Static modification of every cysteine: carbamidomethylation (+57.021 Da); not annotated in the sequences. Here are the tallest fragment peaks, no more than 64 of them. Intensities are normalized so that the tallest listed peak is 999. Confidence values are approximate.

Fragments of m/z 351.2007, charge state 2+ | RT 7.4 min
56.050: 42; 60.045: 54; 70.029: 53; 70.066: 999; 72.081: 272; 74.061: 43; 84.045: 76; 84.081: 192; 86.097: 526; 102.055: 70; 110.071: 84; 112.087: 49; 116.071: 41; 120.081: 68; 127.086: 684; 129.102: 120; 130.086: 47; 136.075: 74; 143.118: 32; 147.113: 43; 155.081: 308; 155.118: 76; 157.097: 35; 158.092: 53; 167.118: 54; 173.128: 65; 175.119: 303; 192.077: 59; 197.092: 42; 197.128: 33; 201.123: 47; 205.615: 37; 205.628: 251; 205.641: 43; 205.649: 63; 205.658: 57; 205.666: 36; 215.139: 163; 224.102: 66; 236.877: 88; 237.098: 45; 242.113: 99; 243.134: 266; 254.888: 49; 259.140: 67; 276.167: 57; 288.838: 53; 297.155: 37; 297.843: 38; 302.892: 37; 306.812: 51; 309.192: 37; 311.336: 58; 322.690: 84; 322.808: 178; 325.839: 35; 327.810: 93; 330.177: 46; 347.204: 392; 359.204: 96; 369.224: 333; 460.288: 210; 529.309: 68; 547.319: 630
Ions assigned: {"175.119": "y1 +R", "276.167": "y2 +T", "347.204": "y3 +A", "460.288": "y4 +L", "547.319": "y5 +S", "322.690": "y6^2 +P", "155.081": "b2 +GP", "242.113": "b3 +S", "158.092": "y1-NH3", "259.140": "y2-NH3", "330.177": "y3-NH3", "529.309": "y5-H2O", "224.102": "b3-H2O", "127.086": "a2", "173.128": "int(SL-CO)", "201.123": "int(SL)", "60.045": "immonium S", "70.066": "immonium P", "74.061": "immonium T", "86.097": "immonium L/I", "112.087": "immonium R-NH3"}
Likeliest peptide: GPSLATR
Conf.: high
Modified residues: none | Formula: C29H52N10O10 | Calculated mass: 700.3868 Da | Explained intensity: 57% | Bonds covered: 6 of 6 | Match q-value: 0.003 | Protein: Myosin light chain kinase 3 (Mylk3, Q3UIZ8) | Neutral mass: 700.387 Da

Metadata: In terms of species, the sample is from Mus musculus. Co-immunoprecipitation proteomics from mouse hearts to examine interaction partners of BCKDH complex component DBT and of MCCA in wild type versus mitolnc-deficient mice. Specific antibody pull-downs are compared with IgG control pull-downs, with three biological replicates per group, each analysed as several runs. Peptides were generated by digestion with trypsin. Data were collected with HCD fragmentation on Q Exactive.